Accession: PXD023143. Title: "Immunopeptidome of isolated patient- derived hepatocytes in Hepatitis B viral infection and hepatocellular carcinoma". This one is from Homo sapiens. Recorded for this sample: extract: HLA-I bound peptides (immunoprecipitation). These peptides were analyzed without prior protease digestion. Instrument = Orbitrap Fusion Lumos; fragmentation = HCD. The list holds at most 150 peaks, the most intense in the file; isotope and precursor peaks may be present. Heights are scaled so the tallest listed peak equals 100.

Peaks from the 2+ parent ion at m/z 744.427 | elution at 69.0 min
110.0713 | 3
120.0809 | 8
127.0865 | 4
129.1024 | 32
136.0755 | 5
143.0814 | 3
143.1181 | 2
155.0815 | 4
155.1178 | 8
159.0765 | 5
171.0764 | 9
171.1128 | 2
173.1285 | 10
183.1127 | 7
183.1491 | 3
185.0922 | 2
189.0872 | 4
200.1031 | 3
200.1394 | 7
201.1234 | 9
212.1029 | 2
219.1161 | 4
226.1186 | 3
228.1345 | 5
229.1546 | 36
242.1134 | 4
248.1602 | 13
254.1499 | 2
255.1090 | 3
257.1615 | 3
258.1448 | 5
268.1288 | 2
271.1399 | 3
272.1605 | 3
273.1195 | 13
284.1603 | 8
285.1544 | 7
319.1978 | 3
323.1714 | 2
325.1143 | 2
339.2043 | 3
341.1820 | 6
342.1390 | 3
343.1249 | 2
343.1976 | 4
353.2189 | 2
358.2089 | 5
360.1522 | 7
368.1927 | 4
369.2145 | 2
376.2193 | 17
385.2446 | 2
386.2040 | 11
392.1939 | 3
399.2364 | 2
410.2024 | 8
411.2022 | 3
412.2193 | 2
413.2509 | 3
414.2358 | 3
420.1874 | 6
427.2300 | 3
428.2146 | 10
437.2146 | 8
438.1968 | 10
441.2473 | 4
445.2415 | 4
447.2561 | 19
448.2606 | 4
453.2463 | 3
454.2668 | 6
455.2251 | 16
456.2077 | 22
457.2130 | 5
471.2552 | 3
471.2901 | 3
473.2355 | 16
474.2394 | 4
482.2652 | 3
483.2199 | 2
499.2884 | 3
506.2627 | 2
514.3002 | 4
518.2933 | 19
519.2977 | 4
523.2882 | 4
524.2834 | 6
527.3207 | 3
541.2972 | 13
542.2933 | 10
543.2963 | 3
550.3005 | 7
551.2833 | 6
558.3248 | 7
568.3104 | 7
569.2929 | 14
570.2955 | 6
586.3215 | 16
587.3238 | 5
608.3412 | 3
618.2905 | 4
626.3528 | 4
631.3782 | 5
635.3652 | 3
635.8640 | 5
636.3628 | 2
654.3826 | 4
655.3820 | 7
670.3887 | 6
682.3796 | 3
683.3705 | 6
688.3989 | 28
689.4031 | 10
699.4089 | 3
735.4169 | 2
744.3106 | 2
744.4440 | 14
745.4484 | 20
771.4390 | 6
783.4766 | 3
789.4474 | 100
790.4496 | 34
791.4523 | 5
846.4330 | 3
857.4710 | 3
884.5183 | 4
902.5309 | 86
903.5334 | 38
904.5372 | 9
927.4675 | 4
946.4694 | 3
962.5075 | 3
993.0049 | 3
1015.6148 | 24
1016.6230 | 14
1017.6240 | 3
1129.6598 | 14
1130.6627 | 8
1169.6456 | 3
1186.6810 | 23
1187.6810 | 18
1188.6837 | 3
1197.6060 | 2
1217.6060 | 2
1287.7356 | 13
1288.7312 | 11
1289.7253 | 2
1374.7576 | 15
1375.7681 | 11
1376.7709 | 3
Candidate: ISTGNLITGLAAGAKT
Probability: 0.99
Molecular formula: C64H114N18O22
Backbone bonds with an ion: 14 of 15
From protein: Carbamoyl-phosphate synthase [ammonia], mitochondrial (CPS1, P31327)
Order taken from the database: K15-T16
Peak identities: y9 (789.4474) | y10 (902.5309) | y10 M+1 (903.5334) | y9 M+1 (790.4496) | y8 (688.3989) | y11 (1015.6148) | y13 (1186.6810) | b5-NH3 (456.2077) | y6 (518.2933) | y5 (447.2561) | y13 M+1 (1187.6810) | y4 (376.2193) | b5-H2O (455.2251) | b5 (473.2355) | b6 (586.3215) | y15 (1374.7576) | b6-NH3 (569.2929) | y11 M+1 (1016.6230) | y12 (1129.6598) | y2 (248.1602) | int. TGN (273.1195) | y14 (1287.7356) | y15 M+1 (1375.7681) | y14 M+1 (1288.7312) | int. TGNL (386.2040) | a2 (173.1285) | y8 M+1 (689.4031) | b2 (201.1234) | int. ST-H2O (171.0764) | y10 M+2 (904.5372) | b3-H2O (284.1603) | y12 M+1 (1130.6627) | int. GNL (285.1544) | a6 (558.3248) | int. AK (200.1394) | b6-H2O (568.3104) | int. STGN (360.1522) | b2-H2O (183.1127) | y8-H2O (670.3887) | b6-NH3 M+1 (570.2955) | b4-H2O (341.1820) | y9-H2O (771.4390) | y9 M+2 (791.4523) | b6 M+1 (587.3238) | y7 (631.3782) | b5-NH3 M+1 (457.2130) | y4-H2O (358.2089) | int. TG (159.0765) | int. NL (228.1345) | y10-H2O (884.5183) | y6 M+1 (519.2977) | a5 (445.2415) | y5 M+1 (448.2606) | int. ST (189.0872) | b5 M+1 (474.2394) | int. TGLA (343.1976) | int. TGN-H2O (255.1090) | int. AA (143.0814) | y3 (319.1978) | y13 M+2 (1188.6837) | int. GAK (257.1615) | b7-NH3 (682.3796) | int. ITG (272.1605) | y15 M+2 (1376.7709) | y11 M+2 (1017.6240) | y14-H2O++ (635.3652) | b13 (1169.6456) | int. AAGA (271.1399) | b9 (857.4710) | b7 (699.4089) | int. AAG (200.1031) | precursor-H2O++ (735.4169) | int. GL (171.1128) | int. ITG-H2O (254.1499) | y14 M+2 (1289.7253) | int. LITG (385.2446) | int. GL-CO (143.1181)